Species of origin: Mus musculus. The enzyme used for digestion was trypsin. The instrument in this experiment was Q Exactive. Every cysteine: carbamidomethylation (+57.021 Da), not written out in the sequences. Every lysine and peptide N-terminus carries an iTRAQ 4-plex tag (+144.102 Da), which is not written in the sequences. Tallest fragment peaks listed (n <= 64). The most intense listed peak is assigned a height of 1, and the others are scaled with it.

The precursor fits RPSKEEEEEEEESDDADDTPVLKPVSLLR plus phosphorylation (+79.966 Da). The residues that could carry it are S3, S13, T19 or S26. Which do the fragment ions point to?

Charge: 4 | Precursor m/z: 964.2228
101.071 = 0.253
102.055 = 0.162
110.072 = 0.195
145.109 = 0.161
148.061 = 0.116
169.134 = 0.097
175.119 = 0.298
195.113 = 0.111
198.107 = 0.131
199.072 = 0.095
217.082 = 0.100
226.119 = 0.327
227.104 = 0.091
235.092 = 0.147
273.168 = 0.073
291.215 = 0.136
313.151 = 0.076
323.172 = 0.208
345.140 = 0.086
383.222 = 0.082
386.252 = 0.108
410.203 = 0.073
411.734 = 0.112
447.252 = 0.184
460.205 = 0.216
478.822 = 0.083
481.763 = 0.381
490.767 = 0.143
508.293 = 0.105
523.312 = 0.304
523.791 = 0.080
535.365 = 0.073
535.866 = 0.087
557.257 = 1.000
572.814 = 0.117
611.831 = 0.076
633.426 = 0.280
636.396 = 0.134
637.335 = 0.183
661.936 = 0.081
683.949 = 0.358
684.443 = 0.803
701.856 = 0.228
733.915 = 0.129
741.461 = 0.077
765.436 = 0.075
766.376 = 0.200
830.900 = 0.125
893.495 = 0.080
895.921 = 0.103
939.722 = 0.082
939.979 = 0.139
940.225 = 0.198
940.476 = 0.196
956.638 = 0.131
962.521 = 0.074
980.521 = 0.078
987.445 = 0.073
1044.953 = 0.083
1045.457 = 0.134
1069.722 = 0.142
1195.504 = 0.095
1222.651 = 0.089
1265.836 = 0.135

S13 fits y11 2+ at 683.949 and y12 2+ at 741.461; the alternative, T19, fails to. The assignment to S13 agrees with b8 2+ at 637.335, b9 2+ at 701.856 and b10 2+ at 766.376, while the assignment to S3 does not. Modification at S13 explains y10 2+ at 633.426, y11 2+ at 683.949 and y6 at 684.443; modification at S26 does not. The modification resides on S13; written in full, RPSKEEEEEEEES(ph)DDADDTPVLKPVSLLR.

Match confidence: secure, 99%
Fragment annotation:
102.06 → imm E
145.11 → cleaved tag
175.12 → y1
478.82 → y7 2+
508.29 → b6 2+
535.37 → y8 2+
535.87 → y8 2+ 13C
572.81 → b7 2+
633.43 → y10 2+
637.34 → b8 2+
683.95 → y11 2+
684.44 → y6
701.86 → b9 2+
741.46 → y12 2+
766.38 → b10 2+
830.90 → b11 2+
939.72 → precursor-H3PO4 4+
939.98 → precursor-H3PO4 4+ 13C
940.23 → precursor-H3PO4 4+ 13C2
940.48 → precursor-H3PO4 4+ 13C3
956.64 → y7
987.45 → b14-H3PO4 2+
1044.95 → b15-H3PO4 2+
1045.46 → b15-H3PO4 2+ 13C
1069.72 → y8
1195.50 → b18-H3PO4 2+
1265.84 → y10